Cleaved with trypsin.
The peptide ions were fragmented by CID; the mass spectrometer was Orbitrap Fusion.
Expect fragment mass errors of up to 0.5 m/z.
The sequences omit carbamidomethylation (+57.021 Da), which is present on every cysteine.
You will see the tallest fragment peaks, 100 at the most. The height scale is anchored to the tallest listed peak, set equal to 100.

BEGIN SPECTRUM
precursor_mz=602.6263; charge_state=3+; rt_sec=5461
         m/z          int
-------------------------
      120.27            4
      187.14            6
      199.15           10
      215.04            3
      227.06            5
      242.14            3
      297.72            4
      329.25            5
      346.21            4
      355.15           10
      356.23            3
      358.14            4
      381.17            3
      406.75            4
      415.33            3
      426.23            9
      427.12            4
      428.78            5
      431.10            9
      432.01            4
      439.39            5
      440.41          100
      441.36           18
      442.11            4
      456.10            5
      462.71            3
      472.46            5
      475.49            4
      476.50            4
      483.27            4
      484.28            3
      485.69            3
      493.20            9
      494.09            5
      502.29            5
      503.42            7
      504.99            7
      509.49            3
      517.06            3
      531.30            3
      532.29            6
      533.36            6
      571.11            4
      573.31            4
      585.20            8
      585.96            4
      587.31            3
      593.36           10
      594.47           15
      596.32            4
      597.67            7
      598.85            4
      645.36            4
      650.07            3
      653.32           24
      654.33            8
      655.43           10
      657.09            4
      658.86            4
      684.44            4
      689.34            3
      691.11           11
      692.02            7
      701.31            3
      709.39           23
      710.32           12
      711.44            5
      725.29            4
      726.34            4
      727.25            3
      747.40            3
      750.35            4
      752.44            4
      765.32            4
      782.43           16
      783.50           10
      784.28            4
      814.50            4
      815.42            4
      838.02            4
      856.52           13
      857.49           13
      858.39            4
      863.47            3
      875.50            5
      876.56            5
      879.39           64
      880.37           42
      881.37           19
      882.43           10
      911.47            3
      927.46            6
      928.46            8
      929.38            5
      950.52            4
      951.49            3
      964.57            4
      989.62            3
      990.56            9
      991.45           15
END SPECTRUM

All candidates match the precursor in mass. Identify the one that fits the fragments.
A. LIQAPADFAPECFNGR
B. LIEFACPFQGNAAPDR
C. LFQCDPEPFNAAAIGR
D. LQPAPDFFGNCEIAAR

(A)

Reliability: very strong
Peak annotations:
199.15,a2
346.21,y3
355.15,b3
356.23,b3 13C
426.23,b4
440.41,y7²⁺
493.20,y4
594.47,b6
653.32,y5
654.33,y5 13C
691.11,y12²⁺
709.39,b7
710.32,b7 13C
782.43,y6
783.50,y6 13C
856.52,b8
879.39,y7
880.37,y7 13C
927.46,b9
950.52,y8
951.49,y8 13C